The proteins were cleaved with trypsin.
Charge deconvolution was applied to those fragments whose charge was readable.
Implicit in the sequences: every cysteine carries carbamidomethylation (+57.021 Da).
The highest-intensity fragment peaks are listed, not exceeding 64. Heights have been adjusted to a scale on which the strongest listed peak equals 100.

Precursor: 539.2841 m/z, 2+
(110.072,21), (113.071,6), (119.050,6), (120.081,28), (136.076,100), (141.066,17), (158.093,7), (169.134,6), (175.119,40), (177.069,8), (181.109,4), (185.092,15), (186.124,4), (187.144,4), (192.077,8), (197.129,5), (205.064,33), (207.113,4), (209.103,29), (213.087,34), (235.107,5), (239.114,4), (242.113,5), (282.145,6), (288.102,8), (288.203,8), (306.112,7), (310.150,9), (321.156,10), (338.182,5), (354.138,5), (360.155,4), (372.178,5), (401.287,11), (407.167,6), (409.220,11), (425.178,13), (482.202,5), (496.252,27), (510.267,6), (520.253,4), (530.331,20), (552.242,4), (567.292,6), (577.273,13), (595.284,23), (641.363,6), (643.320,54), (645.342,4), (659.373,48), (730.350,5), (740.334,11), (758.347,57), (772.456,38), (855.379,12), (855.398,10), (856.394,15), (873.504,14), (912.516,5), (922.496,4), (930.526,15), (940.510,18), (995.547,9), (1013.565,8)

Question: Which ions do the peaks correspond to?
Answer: 141.07 = b2-CH4SO | 158.09 = y1-NH3 | 175.12 = y1 | 177.07 = a2 | 205.06 = b2 | 242.11 = b3-CH4SO | 288.10 = b3-H2O | 288.20 = y2 | 306.11 = b3 | 372.18 = int(IEE) | 401.29 = y3 | 530.33 = y4 | 641.36 = y5-H2O | 659.37 = y5 | 772.46 = y6 | 873.50 = y7 | 912.52 = y8-H2O | 930.53 = y8

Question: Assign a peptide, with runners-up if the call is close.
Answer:
  M[Oxidation]GTIEELIR (confidence 99%)

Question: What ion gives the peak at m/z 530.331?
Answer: The peak at m/z 530.331 comes from y4, that is, the last 4 residues (ELIR), charge 1+.

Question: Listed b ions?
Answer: b2 and b3.

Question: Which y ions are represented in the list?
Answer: y1, y2, y3, y4, y5, y6, y7 and y8.